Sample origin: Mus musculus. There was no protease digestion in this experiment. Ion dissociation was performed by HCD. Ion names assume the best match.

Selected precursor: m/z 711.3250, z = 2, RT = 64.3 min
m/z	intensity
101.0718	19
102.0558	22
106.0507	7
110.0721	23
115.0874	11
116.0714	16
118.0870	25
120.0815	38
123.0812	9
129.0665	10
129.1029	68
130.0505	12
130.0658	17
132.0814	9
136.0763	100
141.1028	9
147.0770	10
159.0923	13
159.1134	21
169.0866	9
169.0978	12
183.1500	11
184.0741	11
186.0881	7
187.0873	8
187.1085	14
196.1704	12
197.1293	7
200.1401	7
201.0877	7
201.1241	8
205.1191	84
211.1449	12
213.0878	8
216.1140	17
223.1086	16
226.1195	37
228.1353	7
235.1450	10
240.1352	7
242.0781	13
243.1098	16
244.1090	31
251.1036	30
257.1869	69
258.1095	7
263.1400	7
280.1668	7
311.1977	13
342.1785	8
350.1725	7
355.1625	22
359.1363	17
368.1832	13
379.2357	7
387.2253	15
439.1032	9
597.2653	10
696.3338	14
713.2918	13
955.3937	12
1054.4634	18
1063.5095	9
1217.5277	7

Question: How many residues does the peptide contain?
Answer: 13 residues long.

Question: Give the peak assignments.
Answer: [(118.0870, "y1"), (205.1191, "y2"), (368.1832, "y3"), (1063.5095, "y10"), (244.1090, "b2"), (359.1363, "b3"), (713.2918, "b6"), (955.3937, "b9"), (1054.4634, "b10"), (1217.5277, "b11"), (187.1085, "y2-H2O"), (350.1725, "y3-H2O"), (216.1140, "a2"), (243.1098, "int GGQ"), (342.1785, "int GGQV"), (355.1625, "int PQE"), (597.2653, "int PQEGGQ"), (101.0718, "imm Q"), (102.0558, "imm E"), (136.0763, "imm Y"), (159.0923, "imm W")]

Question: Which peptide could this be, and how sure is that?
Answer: GWDPQEGGQVYSV
How sure: 99%

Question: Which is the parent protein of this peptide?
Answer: Proteasome subunit beta type-6 (Psmb6, Q60692), residues 135 to 147.